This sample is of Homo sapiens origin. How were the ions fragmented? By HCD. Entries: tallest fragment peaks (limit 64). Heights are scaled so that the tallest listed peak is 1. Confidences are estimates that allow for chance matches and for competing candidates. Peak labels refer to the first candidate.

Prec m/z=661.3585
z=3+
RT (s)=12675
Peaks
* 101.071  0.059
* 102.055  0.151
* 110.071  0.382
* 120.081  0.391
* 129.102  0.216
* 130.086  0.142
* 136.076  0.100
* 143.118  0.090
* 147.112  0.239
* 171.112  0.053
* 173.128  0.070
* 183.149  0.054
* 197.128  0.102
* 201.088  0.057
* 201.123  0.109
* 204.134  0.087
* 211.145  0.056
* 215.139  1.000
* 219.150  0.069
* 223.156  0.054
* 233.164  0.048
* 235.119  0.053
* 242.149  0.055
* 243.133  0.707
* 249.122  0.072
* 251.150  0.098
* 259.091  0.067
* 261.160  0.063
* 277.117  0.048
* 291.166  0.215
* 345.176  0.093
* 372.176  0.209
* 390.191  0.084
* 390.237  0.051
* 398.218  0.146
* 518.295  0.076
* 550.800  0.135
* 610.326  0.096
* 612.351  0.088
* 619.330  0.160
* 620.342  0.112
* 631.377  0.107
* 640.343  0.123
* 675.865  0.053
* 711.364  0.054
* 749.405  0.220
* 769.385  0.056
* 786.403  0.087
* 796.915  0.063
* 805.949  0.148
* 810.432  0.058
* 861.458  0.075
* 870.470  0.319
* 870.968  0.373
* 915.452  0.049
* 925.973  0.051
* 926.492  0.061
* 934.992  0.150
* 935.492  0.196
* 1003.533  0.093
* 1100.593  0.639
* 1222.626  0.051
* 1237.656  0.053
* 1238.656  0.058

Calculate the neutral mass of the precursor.
1981.054 Da. Working: subtract the proton mass 1.00728 from the m/z, then multiply by 3.

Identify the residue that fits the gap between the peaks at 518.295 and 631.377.
The residue mass of leucine or isoleucine (L/I) is 113.084, which matches the gap of 113.082.

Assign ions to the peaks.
{"imm. Q": 101.07, "imm. E": 102.06, "imm. H": 110.07, "imm. F": 120.08, "y1-H2O": 129.10, "y1-NH3": 130.09, "y1": 147.11, "y2": 204.13, "a2": 215.14, "int. LH-CO": 223.16, "int. IF-CO": 233.16, "int. HP": 235.12, "int. IQ": 242.15, "b2": 243.13, "int. LH": 251.15, "int. EE": 259.09, "int. IF": 261.16, "y3": 291.17, "b3": 372.18, "y4": 390.24, "int. FLH": 398.22, "y5": 518.30, "y11++": 550.80, "y12-H2O++": 610.33, "y12++": 619.33, "y6": 631.38, "y14++": 749.41, "b14++": 796.92, "y15++": 805.95, "y16-H2O++": 861.46, "y16++": 870.47, "y16++ iso1": 870.97, "y17++": 934.99, "y17++ iso1": 935.49, "y10": 1003.53, "y11": 1100.59, "y12": 1237.66, "y12 iso1": 1238.66}

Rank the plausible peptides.
LEEIFLHPGESVIQVSGK - 0.99